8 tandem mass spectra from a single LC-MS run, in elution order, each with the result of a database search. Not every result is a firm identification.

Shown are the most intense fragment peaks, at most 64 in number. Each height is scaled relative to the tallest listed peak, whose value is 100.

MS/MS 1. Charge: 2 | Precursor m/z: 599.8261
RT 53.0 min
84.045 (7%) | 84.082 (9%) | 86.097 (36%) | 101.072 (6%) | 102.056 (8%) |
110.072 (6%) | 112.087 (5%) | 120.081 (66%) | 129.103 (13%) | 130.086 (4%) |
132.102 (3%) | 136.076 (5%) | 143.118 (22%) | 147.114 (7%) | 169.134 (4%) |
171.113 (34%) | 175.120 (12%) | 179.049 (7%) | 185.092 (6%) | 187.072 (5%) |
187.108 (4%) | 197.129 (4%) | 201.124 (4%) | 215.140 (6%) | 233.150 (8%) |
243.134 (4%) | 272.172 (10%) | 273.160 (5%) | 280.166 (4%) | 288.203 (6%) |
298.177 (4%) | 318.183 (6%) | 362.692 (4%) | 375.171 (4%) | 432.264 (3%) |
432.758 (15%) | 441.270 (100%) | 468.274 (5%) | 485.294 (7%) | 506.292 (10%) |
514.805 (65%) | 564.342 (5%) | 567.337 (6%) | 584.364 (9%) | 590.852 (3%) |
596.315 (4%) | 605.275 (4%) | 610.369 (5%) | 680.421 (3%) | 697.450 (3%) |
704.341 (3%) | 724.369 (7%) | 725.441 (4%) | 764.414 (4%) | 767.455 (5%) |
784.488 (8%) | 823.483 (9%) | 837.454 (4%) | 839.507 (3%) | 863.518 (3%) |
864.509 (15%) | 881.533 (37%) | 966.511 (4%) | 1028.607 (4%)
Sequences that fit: no reliable match

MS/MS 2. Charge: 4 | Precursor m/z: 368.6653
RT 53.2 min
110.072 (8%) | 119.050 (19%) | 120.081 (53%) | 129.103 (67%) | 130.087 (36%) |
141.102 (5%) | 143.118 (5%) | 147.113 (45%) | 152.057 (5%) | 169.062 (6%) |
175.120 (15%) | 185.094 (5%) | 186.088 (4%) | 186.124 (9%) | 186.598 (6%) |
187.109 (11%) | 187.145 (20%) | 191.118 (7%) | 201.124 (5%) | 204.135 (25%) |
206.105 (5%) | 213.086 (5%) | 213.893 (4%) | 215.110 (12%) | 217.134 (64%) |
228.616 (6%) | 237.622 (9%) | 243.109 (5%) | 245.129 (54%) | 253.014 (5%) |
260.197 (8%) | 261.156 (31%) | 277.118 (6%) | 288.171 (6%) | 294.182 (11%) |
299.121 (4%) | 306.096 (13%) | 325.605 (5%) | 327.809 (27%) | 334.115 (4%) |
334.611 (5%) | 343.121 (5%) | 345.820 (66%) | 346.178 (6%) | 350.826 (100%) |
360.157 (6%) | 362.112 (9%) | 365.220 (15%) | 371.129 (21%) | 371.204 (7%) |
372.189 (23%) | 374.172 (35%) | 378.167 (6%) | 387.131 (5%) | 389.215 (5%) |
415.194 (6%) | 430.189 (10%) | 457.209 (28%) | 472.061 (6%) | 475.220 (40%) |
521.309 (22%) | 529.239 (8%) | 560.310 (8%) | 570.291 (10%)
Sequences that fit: no confident match

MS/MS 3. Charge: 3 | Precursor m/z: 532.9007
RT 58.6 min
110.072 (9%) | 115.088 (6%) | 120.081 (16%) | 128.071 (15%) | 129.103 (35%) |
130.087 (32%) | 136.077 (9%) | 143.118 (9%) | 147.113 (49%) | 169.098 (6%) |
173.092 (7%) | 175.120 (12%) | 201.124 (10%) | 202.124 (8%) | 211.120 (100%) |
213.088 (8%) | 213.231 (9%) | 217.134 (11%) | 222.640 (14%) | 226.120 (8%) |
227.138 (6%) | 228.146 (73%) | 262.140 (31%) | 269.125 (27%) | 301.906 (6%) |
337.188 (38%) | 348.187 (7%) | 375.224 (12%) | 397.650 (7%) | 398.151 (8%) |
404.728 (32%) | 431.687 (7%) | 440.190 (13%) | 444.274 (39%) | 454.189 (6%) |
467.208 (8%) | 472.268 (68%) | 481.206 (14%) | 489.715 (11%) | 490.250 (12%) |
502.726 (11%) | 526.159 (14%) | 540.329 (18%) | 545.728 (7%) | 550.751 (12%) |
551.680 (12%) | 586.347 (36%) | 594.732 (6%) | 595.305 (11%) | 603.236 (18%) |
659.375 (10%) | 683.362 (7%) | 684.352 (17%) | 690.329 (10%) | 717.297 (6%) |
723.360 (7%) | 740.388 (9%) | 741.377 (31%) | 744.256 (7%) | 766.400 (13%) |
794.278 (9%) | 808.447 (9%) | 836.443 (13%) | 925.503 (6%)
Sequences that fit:
1. ARPFPDGLAEDIDK and an iron(III) ion in place of three protons (+52.911 Da), position not fixed by the fragments (0.90)
Peak annotations: 120.081 is imm(F); 129.103 is y1-H2O; 130.087 is y1-NH3; 147.113 is y1; 211.120 is b2-NH3; 228.146 is b2; 262.140 is y2; 375.224 is y3; 397.650 is b7(2+); 444.274 is a4; 454.189 is b8(2+); 472.268 is b4; 490.250 is y4; 690.329 is y6; 794.278 is b7

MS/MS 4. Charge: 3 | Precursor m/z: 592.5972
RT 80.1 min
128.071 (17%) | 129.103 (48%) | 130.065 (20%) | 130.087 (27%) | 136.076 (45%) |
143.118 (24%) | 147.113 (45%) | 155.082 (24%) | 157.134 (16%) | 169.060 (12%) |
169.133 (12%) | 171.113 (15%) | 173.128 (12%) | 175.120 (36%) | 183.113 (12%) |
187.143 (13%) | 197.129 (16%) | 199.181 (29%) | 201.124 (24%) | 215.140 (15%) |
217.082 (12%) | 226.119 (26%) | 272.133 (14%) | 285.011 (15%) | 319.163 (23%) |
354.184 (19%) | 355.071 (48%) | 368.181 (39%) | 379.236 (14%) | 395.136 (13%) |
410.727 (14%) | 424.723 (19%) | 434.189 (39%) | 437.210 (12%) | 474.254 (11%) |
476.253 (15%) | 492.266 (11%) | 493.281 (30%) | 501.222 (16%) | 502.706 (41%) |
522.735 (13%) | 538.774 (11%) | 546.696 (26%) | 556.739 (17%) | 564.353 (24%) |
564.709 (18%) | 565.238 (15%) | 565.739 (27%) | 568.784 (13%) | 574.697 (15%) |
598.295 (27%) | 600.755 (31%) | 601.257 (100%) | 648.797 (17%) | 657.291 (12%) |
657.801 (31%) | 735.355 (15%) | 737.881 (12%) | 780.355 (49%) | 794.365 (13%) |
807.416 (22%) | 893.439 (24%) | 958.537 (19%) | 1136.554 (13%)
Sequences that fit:
1. DRPSAAHIVEALETDV with an iron(III) ion in place of three protons (+52.911 Da); the site is not settled (0.40)
Peak annotations: 272.133 is b2; 368.181 is b7(2+); 424.723 is b8(2+); 474.254 is b9(2+); 565.238 is b10(2+); 598.295 is b6; 600.755 is b11(2+); 657.291 is b12(2+); 735.355 is b7

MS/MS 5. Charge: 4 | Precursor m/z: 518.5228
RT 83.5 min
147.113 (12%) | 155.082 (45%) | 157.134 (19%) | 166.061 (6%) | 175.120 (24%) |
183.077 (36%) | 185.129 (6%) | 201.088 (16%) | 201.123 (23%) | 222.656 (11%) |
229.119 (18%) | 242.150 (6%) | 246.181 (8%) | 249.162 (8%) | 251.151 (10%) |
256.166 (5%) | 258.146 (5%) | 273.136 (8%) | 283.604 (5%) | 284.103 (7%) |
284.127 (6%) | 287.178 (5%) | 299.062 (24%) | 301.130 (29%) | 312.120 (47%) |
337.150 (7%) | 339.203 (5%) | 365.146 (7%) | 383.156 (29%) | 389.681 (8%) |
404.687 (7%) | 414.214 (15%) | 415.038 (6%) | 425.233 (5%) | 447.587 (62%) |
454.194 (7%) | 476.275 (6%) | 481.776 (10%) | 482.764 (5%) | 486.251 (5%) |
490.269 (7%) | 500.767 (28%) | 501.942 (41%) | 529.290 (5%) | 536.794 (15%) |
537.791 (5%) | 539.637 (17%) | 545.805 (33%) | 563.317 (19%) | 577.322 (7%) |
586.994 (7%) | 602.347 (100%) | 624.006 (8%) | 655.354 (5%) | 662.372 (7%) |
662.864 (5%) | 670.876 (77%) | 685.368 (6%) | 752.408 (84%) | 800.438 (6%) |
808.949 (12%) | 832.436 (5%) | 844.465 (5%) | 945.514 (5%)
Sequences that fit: unknown

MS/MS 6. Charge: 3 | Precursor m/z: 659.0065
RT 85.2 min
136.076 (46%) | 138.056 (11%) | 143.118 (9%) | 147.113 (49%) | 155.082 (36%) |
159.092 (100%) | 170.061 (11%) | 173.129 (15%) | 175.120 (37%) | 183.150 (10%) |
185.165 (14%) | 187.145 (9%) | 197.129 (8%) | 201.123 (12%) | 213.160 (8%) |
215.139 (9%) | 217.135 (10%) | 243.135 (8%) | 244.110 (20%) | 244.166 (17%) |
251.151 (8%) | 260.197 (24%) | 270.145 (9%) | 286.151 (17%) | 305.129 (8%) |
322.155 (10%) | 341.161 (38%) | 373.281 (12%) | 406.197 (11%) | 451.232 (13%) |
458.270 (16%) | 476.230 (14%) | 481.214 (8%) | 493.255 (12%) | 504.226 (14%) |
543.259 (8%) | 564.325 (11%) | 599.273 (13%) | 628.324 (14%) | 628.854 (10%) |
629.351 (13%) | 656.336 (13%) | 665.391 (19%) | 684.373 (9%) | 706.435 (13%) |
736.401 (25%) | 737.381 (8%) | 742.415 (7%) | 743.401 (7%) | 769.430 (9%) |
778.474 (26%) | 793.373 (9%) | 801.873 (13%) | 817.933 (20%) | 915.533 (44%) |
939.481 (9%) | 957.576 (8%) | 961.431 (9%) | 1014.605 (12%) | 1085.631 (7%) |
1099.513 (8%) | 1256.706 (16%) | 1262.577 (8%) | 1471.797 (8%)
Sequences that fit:
1. PGWYSQGNAVHLYELLK (0.99)
Bonds covered: 13 of 16
Peak annotations: 136.076 is imm(Y); 147.113 is y1; 155.082 is b2; 159.092 is imm(W); 187.145 is y3(2+); 215.139 is EL-CO internal; 243.135 is EL internal; 244.110 is GW internal; 251.151 is HL internal; 260.197 is y2; 341.161 is b3; 373.281 is y3; 406.197 is LYE internal; 458.270 is y7(2+); 476.230 is a4; 504.226 is b4; 543.259 is HLYE internal; 599.273 is b11(2+); 628.854 is y11(2+); 629.351 is y11(2+) M+1; 665.391 is y5; 684.373 is y12-NH3(2+); 736.401 is y13(2+); 778.474 is y6; 801.873 is b14(2+); 817.933 is y14(2+); 915.533 is y7; 939.481 is y16(2+); 961.431 is b9; 1014.605 is y8; 1085.631 is y9; 1256.706 is y11; 1471.797 is y13

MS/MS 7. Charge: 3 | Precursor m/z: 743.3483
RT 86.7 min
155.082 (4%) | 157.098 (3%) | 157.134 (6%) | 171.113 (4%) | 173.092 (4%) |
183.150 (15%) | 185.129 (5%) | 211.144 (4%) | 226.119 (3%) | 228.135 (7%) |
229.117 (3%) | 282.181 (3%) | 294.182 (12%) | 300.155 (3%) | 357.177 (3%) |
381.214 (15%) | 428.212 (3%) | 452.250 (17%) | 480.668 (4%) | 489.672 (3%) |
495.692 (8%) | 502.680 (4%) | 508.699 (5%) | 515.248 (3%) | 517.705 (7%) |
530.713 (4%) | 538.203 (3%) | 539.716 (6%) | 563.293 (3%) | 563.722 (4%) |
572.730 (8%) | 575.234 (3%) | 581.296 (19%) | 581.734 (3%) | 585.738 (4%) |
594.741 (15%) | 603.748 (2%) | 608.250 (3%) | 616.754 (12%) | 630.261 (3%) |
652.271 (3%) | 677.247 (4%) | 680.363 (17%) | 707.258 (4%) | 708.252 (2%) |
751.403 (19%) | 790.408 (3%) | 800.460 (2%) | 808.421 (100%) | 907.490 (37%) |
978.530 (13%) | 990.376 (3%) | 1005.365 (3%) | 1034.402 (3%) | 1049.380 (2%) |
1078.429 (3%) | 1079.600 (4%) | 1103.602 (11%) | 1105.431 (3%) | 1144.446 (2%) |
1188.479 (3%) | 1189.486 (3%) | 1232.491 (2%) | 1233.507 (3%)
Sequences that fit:
1. LAPITSDPTEATAVGAVEASFK plus an iron(III) ion in place of three protons (+52.911 Da), site not determined (0.90)
Peak annotations: 155.082 is AT-H2O internal; 157.098 is VG internal; 157.134 is a2; 171.113 is AV internal; 173.092 is AT internal; 183.150 is PI-CO internal; 185.129 is b2; 211.144 is PI internal; 228.135 is AVG internal; 229.117 is VE internal; 282.181 is b3; 294.182 is y2; 300.155 is AVE internal; 357.177 is GAVE internal; 381.214 is y3; 452.250 is y4; 581.296 is y5; 680.363 is y6; 751.403 is y7; 790.408 is y8-H2O; 808.421 is y8; 907.490 is y9; 978.530 is y10; 1078.429 is b10

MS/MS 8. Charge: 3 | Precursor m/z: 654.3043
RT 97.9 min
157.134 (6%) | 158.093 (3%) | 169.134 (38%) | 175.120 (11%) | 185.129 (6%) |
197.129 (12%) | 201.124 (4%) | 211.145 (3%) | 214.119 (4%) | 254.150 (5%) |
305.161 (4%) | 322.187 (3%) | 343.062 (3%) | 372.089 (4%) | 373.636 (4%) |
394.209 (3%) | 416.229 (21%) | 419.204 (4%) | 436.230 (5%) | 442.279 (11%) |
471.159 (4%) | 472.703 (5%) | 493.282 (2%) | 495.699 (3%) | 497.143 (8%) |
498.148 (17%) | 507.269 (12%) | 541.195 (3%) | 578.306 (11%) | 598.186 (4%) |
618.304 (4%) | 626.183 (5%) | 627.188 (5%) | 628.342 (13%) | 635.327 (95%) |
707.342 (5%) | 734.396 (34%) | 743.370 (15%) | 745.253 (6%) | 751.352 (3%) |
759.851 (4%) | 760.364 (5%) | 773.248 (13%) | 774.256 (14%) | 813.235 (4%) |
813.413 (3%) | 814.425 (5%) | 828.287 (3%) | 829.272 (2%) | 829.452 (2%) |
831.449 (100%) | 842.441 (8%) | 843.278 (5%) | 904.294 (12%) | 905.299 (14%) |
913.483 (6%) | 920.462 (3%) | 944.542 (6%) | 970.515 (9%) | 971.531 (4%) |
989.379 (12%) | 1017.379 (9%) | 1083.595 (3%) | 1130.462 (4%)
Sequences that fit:
1. LAMQEFMILPVGAANFR with an iron(III) ion in place of three protons (+52.911 Da) (unlocalised) (0.90)
Peak annotations: 157.134 is a2; 158.093 is y1-NH3; 169.134 is PV-CO internal; 175.120 is y1; 185.129 is b2; 197.129 is PV internal; 211.145 is LP internal; 254.150 is PVG internal; 305.161 is y2-NH3; 322.187 is y2; 416.229 is y8(2+); 419.204 is y3-NH3; 436.230 is y3; 507.269 is y4; 578.306 is y5; 598.186 is a5; 618.304 is y6-NH3; 626.183 is b5; 635.327 is y6; 734.396 is y7; 745.253 is a6; 773.248 is b6; 814.425 is y8-NH3; 831.449 is y8; 904.294 is b7; 944.542 is y9; 989.379 is a8; 1017.379 is b8; 1130.462 is b9

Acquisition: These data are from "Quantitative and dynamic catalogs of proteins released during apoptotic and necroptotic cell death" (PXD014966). Species sampled: Homo sapiens. Sample details: treatment: vehicle (DMSO); time: 7 h; method: label-free. Proteolysis: trypsin. Ions fragmented via HCD.